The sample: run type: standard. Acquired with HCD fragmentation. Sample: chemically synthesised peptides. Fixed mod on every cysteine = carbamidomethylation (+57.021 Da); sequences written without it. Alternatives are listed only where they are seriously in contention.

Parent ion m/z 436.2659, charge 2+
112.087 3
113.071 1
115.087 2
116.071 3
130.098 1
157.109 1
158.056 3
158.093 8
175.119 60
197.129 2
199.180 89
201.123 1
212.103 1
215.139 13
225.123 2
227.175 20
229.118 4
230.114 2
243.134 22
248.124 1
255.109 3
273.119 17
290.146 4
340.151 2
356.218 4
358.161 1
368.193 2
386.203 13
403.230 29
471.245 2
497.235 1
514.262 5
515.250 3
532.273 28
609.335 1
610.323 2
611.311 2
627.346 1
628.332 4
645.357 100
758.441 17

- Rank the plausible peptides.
  IILELDR
Confidence: very strong, 99%

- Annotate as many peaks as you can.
  imm(R-NH3) at 112.087, y1-H2O at 157.109, y1-NH3 at 158.093, y1 at 175.119, a2 at 199.180, LD-CO internal at 201.123, LE-CO internal at 215.139, LE-H2O internal at 225.123, b2 at 227.175, LD internal at 229.118, LE internal at 243.134, y2-NH3 at 273.119, y2 at 290.146, ELD-H2O internal at 340.151, ILE internal at 356.218, ELD internal at 358.161, y3-NH3 at 386.203, y3 at 403.230, LELD internal at 471.245, y4-H2O at 514.262, y4-NH3 at 515.250, y4 at 532.273, y5-H2O at 627.346, y5-NH3 at 628.332, y5 at 645.357, y6 at 758.441

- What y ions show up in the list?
  y1, y2, y3, y4, y5 and y6.